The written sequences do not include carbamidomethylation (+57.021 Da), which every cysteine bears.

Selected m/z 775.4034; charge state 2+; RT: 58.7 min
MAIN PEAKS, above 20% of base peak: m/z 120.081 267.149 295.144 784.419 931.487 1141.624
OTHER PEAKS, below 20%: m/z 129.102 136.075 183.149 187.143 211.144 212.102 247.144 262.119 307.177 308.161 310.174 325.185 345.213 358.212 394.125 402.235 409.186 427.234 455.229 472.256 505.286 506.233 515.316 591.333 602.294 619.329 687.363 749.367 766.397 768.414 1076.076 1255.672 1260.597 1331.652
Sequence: FFNPLFPGDLGPTK
Confidence: firm
Calculated mass: 1548.7977 Da
Error: -3.5 ppm
Cleavages seen: 9 of 13
Organism: Homo sapiens
Order not shown by the fragments: G8-D9, P12-K14
What each peak is: 120.081 is imm(F) | 129.102 is y1-H2O | 183.149 is int PL-CO | 211.144 is int PL | 212.102 is int NP | 262.119 is int FN | 267.149 is a2 | 295.144 is b2 | 325.185 is int NPL | 345.213 is y3 | 358.212 is int PLF | 402.235 is y4 | 409.186 is b3 | 472.256 is int FNPL | 506.233 is b4 | 515.316 is y5 | 602.294 is b5-NH3 | 619.329 is b5 | 687.363 is y7 | 749.367 is b6-NH3 | 766.397 is b6 | 784.419 is y8 | 931.487 is y9 | 1141.624 is y11 | 1255.672 is y12

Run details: Sample origin: Homo sapiens. The fragmentation method was HCD.